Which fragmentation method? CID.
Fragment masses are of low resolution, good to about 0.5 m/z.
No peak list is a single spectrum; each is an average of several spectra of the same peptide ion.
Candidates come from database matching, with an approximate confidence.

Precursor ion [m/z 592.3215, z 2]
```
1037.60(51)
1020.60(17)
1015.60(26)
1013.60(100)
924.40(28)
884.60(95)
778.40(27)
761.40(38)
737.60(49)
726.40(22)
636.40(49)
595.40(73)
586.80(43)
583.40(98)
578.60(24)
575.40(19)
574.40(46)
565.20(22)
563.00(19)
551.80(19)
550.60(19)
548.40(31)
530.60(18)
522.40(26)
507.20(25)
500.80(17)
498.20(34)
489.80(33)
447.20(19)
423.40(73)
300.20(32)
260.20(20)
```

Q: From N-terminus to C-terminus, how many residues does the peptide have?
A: It has 10 residues.

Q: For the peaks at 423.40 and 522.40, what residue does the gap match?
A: The two peaks differ by 99.00; this matches valine (V), residue mass 99.07.

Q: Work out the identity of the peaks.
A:
260.20 y2+
423.40 y3+
522.40 y4+
636.40 y5+
737.60 y6+
884.60 y7+
1013.60 y8+
507.20 y8++
300.20 b3+
447.20 b4+
548.40 b5+
761.40 b7+
924.40 b8+
1037.60 b9+
1020.60 b9-NH3+
583.40 parent-H2O++

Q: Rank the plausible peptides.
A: AVEFTNVYIK - 0.99